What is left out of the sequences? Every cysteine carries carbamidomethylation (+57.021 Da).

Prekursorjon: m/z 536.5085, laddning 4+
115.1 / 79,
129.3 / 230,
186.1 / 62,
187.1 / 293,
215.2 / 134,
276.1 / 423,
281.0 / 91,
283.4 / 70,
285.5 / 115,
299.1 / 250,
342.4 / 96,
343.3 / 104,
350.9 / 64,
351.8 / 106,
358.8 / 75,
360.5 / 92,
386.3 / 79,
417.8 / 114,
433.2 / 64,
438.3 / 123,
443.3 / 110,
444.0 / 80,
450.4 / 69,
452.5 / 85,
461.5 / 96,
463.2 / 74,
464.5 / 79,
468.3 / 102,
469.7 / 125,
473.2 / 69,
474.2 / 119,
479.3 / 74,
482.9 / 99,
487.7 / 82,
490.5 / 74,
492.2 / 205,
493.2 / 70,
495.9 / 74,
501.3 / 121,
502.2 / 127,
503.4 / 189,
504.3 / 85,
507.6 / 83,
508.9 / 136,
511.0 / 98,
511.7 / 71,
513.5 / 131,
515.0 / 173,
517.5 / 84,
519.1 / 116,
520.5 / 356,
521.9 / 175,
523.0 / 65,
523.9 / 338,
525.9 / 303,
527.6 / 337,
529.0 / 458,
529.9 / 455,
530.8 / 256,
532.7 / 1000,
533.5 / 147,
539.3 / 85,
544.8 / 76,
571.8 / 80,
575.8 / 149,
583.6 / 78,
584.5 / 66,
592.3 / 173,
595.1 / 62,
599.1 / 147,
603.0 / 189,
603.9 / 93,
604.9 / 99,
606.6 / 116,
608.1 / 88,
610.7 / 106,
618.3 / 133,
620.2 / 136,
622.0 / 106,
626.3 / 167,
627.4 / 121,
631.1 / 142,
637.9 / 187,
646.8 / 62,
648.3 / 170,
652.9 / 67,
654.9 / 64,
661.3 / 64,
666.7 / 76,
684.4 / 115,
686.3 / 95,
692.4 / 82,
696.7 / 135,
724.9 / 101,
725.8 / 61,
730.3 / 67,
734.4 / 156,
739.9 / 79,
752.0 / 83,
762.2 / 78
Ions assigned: [(276.1, "y2"), (187.1, "a2"), (492.2, "y4"), (626.3, "b12++"), (734.4, "y7"), (575.8, "b11++"), (620.2, "y5"), (215.2, "b2"), (511.7, "b10++"), (493.2, "y4 M+1")]
Leading candidate: TIAAHREGEGQTGTGGQTDTR (almost certain, 99%)
Mods: none; Chemical formula: C84H139N31O35; Calculated mass: 2142.0050 Da; Precursor error: -0.0 ppm; Bonds covered: 8 of 20

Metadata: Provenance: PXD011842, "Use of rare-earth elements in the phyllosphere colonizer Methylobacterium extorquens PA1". The origin of the sample is Methylorubrum extorquens PA1. Cells lysed in 8 M urea by sonication, reduced with TCEP, alkylated with iodoacetamide, trypsin-digested, C18-desalted; nanoLC on a 50 cm EASY-Spray C18 column, Orbitrap Fusion DDA top-speed with HCD and ion-trap MS2. Sample details: strain: PA1; material: bacterial cells; setting: in planta (Arabidopsis thaliana phyllosphere). Cleaved with trypsin. Note that the data were acquired on Orbitrap Fusion with HCD fragmentation. Fragment m/z values are accurate only to about 0.5.